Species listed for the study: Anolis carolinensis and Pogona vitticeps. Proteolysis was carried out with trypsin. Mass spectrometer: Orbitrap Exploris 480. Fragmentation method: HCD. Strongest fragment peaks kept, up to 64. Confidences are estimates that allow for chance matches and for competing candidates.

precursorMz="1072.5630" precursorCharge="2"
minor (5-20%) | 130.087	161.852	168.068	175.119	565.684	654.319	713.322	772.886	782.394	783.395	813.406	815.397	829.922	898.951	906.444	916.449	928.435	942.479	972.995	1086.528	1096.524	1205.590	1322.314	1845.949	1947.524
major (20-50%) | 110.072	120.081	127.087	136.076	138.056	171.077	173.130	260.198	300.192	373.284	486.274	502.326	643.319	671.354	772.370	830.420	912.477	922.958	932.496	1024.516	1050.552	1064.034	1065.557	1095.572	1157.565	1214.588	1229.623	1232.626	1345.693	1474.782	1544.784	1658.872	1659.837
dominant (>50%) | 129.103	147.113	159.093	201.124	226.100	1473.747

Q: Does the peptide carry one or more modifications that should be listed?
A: None.

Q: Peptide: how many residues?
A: 19 amino acid residues.

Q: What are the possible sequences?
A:
- SLVWNAGALHYSDEVELIK	99%

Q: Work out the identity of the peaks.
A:
110.072  immonium H
129.103  y(1)-H2O
130.087  y(1)-NH3
136.076  immonium Y
147.113  y(1)
159.093  immonium W
173.130  a(2)
201.124  b(2)
260.198  y(2)
300.192  b(3)
373.284  y(3)
486.274  b(4)
502.326  y(4)
654.319  b(6)-NH3
671.354  b(6)
772.370  b(14)++
772.886  y(14)++
782.394  b(8)-NH3
829.922  y(15)++
830.420  y(15)++ isotope
912.477  b(9)
922.958  y(16)++
932.496  y(8)
1064.034  p-NH3++
1095.572  y(9)
1214.588  y(10)-H2O
1232.626  y(10)
1345.693  y(11)
1473.747  y(13)
1544.784  y(14)
1658.872  y(15)

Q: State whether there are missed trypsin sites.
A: Zero.